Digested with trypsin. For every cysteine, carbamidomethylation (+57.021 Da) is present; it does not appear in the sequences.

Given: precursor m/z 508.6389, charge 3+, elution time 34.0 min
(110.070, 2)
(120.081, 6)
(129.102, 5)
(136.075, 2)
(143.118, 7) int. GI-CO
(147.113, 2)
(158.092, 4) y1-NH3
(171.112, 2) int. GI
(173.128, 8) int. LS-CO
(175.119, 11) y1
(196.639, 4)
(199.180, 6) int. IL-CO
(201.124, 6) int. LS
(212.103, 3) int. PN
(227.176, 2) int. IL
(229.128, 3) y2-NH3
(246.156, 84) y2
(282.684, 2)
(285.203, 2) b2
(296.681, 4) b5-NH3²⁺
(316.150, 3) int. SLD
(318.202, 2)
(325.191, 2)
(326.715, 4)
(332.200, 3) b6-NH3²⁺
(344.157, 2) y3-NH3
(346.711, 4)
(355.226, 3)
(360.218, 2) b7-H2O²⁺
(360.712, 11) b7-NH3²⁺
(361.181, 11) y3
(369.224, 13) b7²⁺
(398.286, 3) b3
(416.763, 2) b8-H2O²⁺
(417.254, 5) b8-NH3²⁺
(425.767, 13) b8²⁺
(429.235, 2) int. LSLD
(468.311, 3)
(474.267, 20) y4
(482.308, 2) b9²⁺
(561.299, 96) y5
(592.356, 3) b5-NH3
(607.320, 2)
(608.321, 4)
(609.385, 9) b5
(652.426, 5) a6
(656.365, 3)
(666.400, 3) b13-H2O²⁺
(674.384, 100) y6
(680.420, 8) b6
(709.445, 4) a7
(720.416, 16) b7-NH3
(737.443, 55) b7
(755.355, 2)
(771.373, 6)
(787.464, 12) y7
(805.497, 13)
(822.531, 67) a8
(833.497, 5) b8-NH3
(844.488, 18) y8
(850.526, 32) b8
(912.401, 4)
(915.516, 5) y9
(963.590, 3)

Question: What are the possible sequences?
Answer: KRLPNAGILSLDAR [99%]